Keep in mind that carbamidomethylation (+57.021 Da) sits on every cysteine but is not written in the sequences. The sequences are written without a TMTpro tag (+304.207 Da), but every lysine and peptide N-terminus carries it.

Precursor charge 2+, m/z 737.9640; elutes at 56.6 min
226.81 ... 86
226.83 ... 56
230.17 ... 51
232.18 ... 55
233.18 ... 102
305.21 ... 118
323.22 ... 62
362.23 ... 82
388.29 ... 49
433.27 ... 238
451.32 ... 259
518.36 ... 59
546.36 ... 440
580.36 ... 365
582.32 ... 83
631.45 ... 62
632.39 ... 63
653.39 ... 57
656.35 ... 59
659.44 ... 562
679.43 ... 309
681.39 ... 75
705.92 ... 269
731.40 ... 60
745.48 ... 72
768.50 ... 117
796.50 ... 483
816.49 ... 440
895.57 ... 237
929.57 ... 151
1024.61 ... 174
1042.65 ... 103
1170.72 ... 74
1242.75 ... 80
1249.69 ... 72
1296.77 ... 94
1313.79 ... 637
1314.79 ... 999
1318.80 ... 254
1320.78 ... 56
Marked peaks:
m/z 305.21: whole tag
m/z 362.23: b1
m/z 433.27: b2
m/z 451.32: y1
m/z 518.36: a3
m/z 546.36: b3
m/z 580.36: y2
m/z 631.45: a4
m/z 659.44: b4
m/z 679.43: y3
m/z 768.50: a5
m/z 796.50: b5
m/z 816.49: y4
m/z 895.57: b6
m/z 929.57: y5
m/z 1024.61: b7
m/z 1042.65: y6
Suggested sequence: GALLHVEK
How sure: 0.99
Mods: only the fixed ones | Formula: C55[13C]14H117N13[15N]4O17 | Theoretical neutral mass: 1473.9164 Da | Error: -2.0 ppm | Matched intensity: 55% | Observed mass: 1473.913 Da | Order not fixed by the main ion series: none

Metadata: Peptides were generated by digestion with trypsin. Instrument: Orbitrap Fusion Lumos.